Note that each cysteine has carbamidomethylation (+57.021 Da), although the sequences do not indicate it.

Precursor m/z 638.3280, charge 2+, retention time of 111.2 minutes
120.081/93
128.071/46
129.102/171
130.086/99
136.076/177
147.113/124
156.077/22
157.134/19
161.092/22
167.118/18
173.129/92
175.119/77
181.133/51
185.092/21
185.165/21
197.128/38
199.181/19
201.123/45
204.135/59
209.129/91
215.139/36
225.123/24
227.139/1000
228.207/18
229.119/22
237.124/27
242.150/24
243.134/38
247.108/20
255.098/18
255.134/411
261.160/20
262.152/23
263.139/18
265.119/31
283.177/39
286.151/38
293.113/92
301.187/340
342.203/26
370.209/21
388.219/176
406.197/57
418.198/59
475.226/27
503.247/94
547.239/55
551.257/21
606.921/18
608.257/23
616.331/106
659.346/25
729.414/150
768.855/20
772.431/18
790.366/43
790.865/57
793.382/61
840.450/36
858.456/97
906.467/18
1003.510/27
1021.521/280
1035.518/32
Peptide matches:
- (+26)-EVYELLDSPGK [high]
Monoisotopic mass: 1274.6394 Da
Share of listed intensity explained: 79%
From protein: Bifunctional phosphoribosylaminoimidazole carboxylase/phosphoribosylaminoimidazole succinocarboxamide synthetase (PAICS, P22234)
Protein positions: 20-30
Measured neutral mass: 1274.641 Da
Order not fixed by the main ion series: E1-V2
Assignments:
a1: 128.071
y1-18: 129.102
y1-17: 130.086
Imm-Y: 136.076
y1: 147.113
int. SP: 185.092
int. LD-28: 201.123
y2: 204.135
int. EL-28: 215.139
int. EL-18: 225.123
a2: 227.139
int. LD: 229.119
b2-18: 237.124
int. EL: 243.134
b2: 255.134
int. VY: 263.139
int. YE-28: 265.119
y3-18: 283.177
int. YE: 293.113
y3: 301.187
int. LLD: 342.203
y4-18: 370.209
y4: 388.219
int. YEL: 406.197
b3: 418.198
y5: 503.247
b4: 547.239
y6: 616.331
y7: 729.414
y8-18: 840.450
y8: 858.456
y9-18: 1003.510
y9: 1021.521

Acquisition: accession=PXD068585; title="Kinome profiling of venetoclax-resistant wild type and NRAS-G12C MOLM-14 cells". Material from Homo sapiens was analysed. Sample details: strain: MOLM-14; material: cells; genotype: NRAS G12C; extract: multiplexed kinase inhibitor bead enrichment. The sample was digested using trypsin. Note that the data were acquired on Q Exactive HF with HCD fragmentation.